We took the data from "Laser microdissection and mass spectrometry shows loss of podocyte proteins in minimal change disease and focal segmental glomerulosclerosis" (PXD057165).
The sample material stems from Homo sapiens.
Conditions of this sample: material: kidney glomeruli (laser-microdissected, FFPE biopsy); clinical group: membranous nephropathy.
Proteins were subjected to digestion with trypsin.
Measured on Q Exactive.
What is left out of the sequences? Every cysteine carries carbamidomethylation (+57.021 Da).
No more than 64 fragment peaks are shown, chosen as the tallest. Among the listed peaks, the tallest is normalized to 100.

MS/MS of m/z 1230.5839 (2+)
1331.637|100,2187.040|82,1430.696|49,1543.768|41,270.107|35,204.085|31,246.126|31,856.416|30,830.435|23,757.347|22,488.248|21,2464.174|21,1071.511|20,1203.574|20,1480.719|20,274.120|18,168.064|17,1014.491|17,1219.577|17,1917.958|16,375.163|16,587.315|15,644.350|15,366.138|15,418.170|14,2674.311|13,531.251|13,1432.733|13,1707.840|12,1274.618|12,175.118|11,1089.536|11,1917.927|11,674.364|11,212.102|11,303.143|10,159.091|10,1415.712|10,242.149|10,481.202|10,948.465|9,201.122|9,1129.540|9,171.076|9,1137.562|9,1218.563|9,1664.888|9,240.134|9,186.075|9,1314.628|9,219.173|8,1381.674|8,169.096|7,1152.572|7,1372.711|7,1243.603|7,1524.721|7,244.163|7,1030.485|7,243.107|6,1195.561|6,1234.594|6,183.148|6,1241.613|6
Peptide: CLPGDPNYLVGANCVSVLIDHF
Confidence: 0.99
PTMs: only the fixed ones
Calculated mass: 2459.1614 Da
Precursor mass error: -3.3 ppm
Matched intensity: 56%
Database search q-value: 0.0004
Protein match: Tight junction protein 1 (TJP1, Q07157)
Residues: 1727-1748
Organism: Homo sapiens
Observed mass: 2459.153 Da
Identified fragments:
- y2, 303.143
- y3, 418.170
- y4, 531.251
- y7, 830.435
- y9, 1089.536
- y10, 1203.574
- y11, 1274.618
- y12, 1331.637
- y13, 1430.696
- y14, 1543.768
- y17, 1917.958
- y20, 2187.040
- b2, 274.120
- b10, 1129.540
- y9-H2O, 1071.511
- y12-NH3, 1314.628
- a2, 246.126
- internal PN, 212.102
- internal GAN, 243.107
- internal PGD, 270.107
- internal PNY, 375.163
- internal PGDPN, 481.202
- internal PNYL, 488.248
- internal PNYLV, 587.315